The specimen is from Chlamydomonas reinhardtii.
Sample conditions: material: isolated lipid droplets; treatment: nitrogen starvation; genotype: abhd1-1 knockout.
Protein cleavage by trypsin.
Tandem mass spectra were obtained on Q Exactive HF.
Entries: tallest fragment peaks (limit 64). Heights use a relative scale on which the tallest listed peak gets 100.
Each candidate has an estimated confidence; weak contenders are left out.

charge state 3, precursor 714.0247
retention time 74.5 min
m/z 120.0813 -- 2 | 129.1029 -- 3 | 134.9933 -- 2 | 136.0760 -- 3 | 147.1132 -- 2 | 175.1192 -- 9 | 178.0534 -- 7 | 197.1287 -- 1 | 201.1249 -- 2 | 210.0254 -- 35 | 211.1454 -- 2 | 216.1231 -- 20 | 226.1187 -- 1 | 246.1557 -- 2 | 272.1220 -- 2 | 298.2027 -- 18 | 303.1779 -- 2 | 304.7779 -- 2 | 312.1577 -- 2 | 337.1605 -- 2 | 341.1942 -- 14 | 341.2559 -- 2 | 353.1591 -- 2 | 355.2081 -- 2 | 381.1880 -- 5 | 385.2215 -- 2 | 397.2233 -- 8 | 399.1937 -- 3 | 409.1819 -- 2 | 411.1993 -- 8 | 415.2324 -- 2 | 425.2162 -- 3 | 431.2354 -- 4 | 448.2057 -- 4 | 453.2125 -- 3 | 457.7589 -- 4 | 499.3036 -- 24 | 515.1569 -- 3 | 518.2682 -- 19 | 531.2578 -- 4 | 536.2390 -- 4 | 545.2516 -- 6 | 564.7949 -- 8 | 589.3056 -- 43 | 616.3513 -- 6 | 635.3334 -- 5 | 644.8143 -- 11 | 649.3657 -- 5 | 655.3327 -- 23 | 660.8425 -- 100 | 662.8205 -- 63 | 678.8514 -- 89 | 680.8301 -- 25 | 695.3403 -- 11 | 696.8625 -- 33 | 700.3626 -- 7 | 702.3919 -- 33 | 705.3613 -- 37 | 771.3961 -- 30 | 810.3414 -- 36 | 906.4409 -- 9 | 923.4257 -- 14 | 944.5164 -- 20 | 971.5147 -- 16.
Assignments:
175.12	y1
201.12	b2
216.12	y3++
303.18	y2
425.22	a4
431.24	y3
453.21	b4
518.27	y4
589.31	y5
702.39	y6
771.40	y15-NH3++
810.34	b8
923.43	b9
944.52	y8
Possible peptides:
1) LSHDEGGNITTAELLASQQR 99%
Chemical formula: C88H146N28O34
Error: -1.6 ppm
Explained intensity: 27%
Source protein: Patatin (CHLRE_06g262400v5, A0A2K3DMS3)
Species: Chlamydomonas reinhardtii
Stretches of unproven order: L1-S2, H3-D4, E5-N8, T10-A12, E13-L14